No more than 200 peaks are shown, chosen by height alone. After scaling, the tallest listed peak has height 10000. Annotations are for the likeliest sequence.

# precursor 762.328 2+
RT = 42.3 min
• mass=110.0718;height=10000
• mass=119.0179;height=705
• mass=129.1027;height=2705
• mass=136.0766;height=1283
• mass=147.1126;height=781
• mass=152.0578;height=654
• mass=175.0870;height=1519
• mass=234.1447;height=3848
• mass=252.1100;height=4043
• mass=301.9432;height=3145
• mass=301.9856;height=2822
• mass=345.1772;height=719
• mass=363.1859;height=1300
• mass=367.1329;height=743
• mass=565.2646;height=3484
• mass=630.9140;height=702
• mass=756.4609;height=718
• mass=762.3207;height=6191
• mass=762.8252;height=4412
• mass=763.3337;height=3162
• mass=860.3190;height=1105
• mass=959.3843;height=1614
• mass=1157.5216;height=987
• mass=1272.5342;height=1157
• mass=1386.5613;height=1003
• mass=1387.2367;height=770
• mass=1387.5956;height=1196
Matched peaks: imm H (110.0718), precursor++ (762.3207), precursor++ 13C (762.8252), b2 (252.1100), y2 (234.1447), y4 (565.2646), precursor++ 13C2 (763.3337), y1-H2O (129.1027), b8 (959.3843), y3 (363.1859), imm Y (136.0766), y10 (1272.5342), b7 (860.3190), y11 (1386.5613), y9 (1157.5216), y1 (147.1126), b3 (367.1329), y3-H2O (345.1772)
Interpretation: HNDDSQYVW(ox)ESK
Estimated confidence: highly likely, 90%
Alternative assignments: none close
PTMs: oxidation on W9 | Elemental formula: C65H90N18O25 | Monoisotopic mass: 1522.6325 Da | Intensity explained: 80% | Cleavages seen: 8 of 11 | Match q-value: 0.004 | Neutral mass: 1522.641 Da

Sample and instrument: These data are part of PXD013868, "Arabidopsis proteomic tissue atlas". Species of origin: Arabidopsis thaliana. Atlas of the proteome and phosphoproteome of 30 tissues of Arabidopsis thaliana Col-0, with protein complex profiling by size-exclusion chromatography in leaf, flower and root, and a seed protein chase experiment with cycloheximide or MG132 over 8 to 24 h. Each sample was deeply fractionated offline, so runs are fractions of samples. Conditions of this sample: strain: Columbia-0; genotype: wild type. The proteins underwent trypsin digestion. The spectra come from Q Exactive HF, and fragmentation was by HCD.